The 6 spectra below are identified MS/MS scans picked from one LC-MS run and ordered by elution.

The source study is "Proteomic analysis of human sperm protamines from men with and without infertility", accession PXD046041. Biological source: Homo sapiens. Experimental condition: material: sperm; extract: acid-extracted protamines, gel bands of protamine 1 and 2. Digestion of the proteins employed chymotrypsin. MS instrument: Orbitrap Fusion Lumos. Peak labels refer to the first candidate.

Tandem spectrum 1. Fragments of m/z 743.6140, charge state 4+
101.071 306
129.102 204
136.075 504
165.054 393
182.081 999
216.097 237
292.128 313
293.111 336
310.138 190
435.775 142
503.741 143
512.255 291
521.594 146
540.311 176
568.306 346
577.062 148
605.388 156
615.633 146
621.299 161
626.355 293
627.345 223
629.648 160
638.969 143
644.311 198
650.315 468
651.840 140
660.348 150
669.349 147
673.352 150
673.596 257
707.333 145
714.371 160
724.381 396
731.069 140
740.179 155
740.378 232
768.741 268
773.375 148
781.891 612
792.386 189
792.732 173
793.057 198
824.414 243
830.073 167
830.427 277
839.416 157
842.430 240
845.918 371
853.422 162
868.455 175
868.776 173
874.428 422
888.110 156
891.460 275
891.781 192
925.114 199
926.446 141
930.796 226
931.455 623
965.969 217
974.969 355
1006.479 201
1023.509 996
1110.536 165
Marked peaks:
- 182.081: y1
- 310.138: y2
- 839.416: y8
- 926.446: y9
- 1023.509: y10
- 512.255: y10 2+
- 1110.536: y11
- 568.306: b11 2+
- 660.348: b13 2+
- 724.381: b14 2+
- 781.891: b15 2+
- 521.594: b15 3+
- 845.918: b16 2+
- 874.428: b17 2+
- 931.455: b18 2+
- 621.299: b18 3+
- 974.969: b19 2+
- 650.315: b19 3+
- 773.375: b23 3+
- 792.386: b24 3+
- 830.073: b25 3+
- 888.110: b27 3+
- 930.796: b28 3+
- 292.128: y2-H2O
- 293.111: y2-NH3
- 1006.479: y10-NH3
- 503.741: y10-NH3 2+
- 651.840: b13-NH3 2+
- 965.969: b19-H2O 2+
- 216.097: int. SQ
- 540.311: int. PSGKGI
- 101.071: imm Q
- 136.075: imm Y
Potential peptides: {"KGGKAHRGTQNPSQDQGNSPSGKGISSQY": "confident, 99%"}

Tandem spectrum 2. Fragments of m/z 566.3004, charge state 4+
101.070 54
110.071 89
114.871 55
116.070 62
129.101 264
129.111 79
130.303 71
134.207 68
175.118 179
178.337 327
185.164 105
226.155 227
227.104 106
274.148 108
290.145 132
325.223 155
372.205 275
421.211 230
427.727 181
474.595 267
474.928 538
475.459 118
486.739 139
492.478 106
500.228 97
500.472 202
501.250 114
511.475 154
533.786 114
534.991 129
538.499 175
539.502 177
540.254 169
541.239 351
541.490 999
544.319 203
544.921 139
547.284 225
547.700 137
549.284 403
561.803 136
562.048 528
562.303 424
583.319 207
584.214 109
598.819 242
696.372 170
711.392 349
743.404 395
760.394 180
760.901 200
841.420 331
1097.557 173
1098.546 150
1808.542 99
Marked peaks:
- 175.118: y1
- 290.145: y2
- 547.284: y4
- 274.148: y4 2+
- 743.404: y6
- 372.205: y6 2+
- 1097.557: y9
- 549.284: y9 2+
- 598.819: y10 2+
- 711.392: y12 2+
- 474.595: y12 3+
- 841.420: b7
- 421.211: b7 2+
- 533.786: b9 2+
- 583.319: b10 2+
- 696.372: b12 2+
- 760.394: b13 2+
- 427.727: y7-NH3 2+
- 561.803: p-H2O 4+
- 562.048: p-NH3 4+
- 226.155: int. PK
- 227.104: int. PE
- 325.223: int. PKV
- 101.070: imm Q
- 562.303: p-NH3 4+ isotope
- 760.901: b13 2+ isotope
Potential peptides: {"KRDQSPEPKVPEQPVKEDR": "fairly confident, 90%"}

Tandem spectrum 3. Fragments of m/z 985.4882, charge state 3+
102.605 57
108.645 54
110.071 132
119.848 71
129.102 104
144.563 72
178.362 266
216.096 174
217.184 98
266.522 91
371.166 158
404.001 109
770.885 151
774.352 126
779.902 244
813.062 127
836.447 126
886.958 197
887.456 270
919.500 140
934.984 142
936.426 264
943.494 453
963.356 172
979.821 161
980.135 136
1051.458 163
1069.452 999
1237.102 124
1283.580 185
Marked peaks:
- 371.166: y3
- 1069.452: y9
- 1283.580: y11
- 216.096: b2
- 774.352: b7
- 779.902: b14 2+
- 836.447: b15 2+
- 886.958: b16 2+
- 943.494: b17 2+
- 1051.458: y9-H2O
- 770.885: b14-H2O 2+
- 934.984: b17-NH3 2+
- 979.821: p-NH3 3+
- 110.071: imm H
- 887.456: b16 2+ isotope
Potential peptides: {"SQTEEKAQGKSQKQITIPSQEQEHSQ": "fairly confident, 90%"}

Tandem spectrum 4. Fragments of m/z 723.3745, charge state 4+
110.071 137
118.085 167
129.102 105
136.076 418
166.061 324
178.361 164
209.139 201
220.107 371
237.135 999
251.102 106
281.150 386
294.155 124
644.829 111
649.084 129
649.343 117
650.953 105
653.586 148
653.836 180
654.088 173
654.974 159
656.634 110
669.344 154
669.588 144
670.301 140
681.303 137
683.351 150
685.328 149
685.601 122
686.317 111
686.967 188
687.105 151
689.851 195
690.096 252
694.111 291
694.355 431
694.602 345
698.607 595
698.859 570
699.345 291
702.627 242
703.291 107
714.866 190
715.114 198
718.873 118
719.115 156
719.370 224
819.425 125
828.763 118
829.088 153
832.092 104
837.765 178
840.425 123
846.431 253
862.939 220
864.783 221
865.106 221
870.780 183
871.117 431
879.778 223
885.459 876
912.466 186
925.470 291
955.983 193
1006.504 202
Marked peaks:
- 118.085: y1
- 281.150: y2
- 670.301: y6
- 862.939: y17 2+
- 912.466: y18 2+
- 955.983: y19 2+
- 1006.504: y20 2+
- 828.763: y24 3+
- 885.459: y26 3+
- 698.607: y27 4+
- 237.135: b2
- 294.155: b3
- 819.425: b16 2+
- 870.780: b26 3+
- 209.139: a2
- 718.873: p-H2O 4+
- 719.115: p-NH3 4+
- 110.071: imm H
- 136.076: imm Y
- 698.859: y27 4+ isotope
- 719.370: p-NH3 4+ isotope
- 871.117: b26 3+ isotope
Potential peptides: {"VHGLSKEQTSVSGAQKGRKQGGSQSSYV": "fairly confident, 90%"}

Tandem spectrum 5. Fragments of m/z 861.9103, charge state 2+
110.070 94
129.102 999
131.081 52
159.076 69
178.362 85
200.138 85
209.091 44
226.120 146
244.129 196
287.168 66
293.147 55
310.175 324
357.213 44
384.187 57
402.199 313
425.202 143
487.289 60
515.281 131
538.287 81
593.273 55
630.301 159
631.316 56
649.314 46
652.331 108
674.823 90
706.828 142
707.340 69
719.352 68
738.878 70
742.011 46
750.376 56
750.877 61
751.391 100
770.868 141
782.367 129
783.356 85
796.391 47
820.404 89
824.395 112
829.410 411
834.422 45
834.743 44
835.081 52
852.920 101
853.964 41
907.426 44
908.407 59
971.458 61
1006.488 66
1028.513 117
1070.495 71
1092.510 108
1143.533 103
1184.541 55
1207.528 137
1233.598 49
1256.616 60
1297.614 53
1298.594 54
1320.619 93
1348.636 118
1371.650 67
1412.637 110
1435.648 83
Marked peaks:
- 310.175: y2
- 425.202: y3
- 538.287: y4
- 652.331: y5
- 751.391: y6
- 1092.510: y9
- 1207.528: y10
- 1320.619: y11
- 1435.648: y12
- 782.367: y13 2+
- 159.076: b2
- 287.168: b3
- 402.199: b4
- 515.281: b5
- 630.301: b6
- 824.395: b8
- 1070.495: b10
- 1184.541: b11
- 1297.614: b12
- 649.314: b12 2+
- 1412.637: b13
- 706.828: b13 2+
- 770.868: b14 2+
- 293.147: y2-NH3
- 1028.513: y9-CH4SO
- 1143.533: y10-CH4SO
- 1256.616: y11-CH4SO
- 1371.650: y12-CH4SO
- 750.376: y13-CH4SO 2+
- 384.187: b4-H2O
- 907.426: b9-CH4SO
- 1006.488: b10-CH4SO
- 1348.636: b13-CH4SO
- 131.081: a2
- 487.289: a5
- 796.391: a8
- 829.410: p-CH4SO 2+
- 200.138: int. AK
- 244.129: int. KD
- 357.213: int. KDI
- 110.070: imm H
- 750.877: y13-CH4SO 2+ isotope
Potential peptides: {"SAKDIDGHM[Oxidation]VNLDKY selected as M+1": "fairly confident, 95%"}

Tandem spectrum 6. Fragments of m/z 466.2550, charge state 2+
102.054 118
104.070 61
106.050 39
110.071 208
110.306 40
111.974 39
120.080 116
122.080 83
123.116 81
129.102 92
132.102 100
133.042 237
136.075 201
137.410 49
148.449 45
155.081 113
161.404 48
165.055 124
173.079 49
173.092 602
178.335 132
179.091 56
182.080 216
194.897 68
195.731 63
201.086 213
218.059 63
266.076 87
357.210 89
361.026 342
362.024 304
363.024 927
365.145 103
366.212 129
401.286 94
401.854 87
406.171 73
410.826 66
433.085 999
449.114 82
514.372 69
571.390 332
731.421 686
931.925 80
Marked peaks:
- 132.102: y1
- 401.286: y3
- 514.372: y4
- 571.390: y5
- 731.421: y6
- 366.212: y6 2+
- 201.086: b2
- 173.092: a2
- 102.054: imm E
- 133.042: imm C(cam)
Potential peptides: {"AEC[Carbamidomethyl]GLRIL": "confident, 99%"}